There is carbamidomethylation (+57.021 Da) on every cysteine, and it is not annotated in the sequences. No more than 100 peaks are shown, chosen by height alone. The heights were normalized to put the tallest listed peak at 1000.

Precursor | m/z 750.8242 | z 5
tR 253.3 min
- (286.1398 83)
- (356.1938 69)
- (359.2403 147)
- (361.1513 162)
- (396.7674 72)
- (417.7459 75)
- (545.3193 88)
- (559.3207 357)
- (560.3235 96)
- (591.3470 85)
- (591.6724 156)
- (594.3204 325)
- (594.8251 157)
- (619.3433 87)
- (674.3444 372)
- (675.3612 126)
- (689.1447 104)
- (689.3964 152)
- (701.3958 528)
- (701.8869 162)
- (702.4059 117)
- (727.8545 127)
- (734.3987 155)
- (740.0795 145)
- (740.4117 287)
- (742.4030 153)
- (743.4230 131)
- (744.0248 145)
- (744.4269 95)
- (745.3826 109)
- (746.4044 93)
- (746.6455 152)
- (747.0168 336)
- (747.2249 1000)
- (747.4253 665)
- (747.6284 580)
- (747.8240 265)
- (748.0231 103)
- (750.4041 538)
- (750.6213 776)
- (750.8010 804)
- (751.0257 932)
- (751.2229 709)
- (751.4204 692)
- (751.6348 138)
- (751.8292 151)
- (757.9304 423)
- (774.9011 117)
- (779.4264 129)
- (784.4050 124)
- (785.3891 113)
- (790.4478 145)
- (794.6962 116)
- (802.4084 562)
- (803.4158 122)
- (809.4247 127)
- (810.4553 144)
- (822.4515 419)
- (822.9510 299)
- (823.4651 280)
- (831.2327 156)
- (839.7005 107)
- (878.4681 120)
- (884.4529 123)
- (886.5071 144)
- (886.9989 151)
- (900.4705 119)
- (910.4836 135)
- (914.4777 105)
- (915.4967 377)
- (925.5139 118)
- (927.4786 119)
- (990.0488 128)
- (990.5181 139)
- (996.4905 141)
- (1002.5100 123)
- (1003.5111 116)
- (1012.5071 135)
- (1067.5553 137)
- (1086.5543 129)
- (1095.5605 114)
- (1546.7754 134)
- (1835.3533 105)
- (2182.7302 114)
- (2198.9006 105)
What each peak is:
359.2403 y(3)
559.3207 y(5)
560.3235 y(5) M+1
591.3470 y(16)+++
594.3204 y(11)++
594.8251 y(11)++ M+1
674.3444 y(6)
675.3612 b(12)-NH3++
701.3958 y(13)++
747.0168 precursor-H2O^5
747.2249 precursor-NH3^5
747.4253 precursor-NH3^5 M+1
747.6284 precursor-NH3^5 M+2
747.8240 precursor-NH3^5 M+3
750.6213 precursor^5
757.9304 y(14)++
784.4050 y(7)-H2O
785.3891 y(7)-NH3
802.4084 y(7)
803.4158 y(7) M+1
822.4515 y(15)++
822.9510 y(15)++ M+1
886.5071 y(16)++
915.4967 y(8)
925.5139 b(16)++
Putative IDs:
  EGDKHTLSKKELKELIQKELTIGSKLQDAEIAR at M+1	probable
Share of listed intensity explained: 44%
Protein match: Protein S100-A6 (S100A6, P06703)
Protein positions: 23-55
Species: Homo sapiens
Order not fixed by the main ion series: E1-I16, T21-I22, G23-K25, A29-E30, I31-R33

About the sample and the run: Sample: Homo sapiens. Conditions of this sample: material: colon mucosa biopsy; clinical group: rheumatoid arthritis, gastrointestinal healthy; method: label-free LC-MS/MS, Q Exactive Plus, positive DDA. Proteins were subjected to digestion with trypsin. Fragment ions were generated by HCD.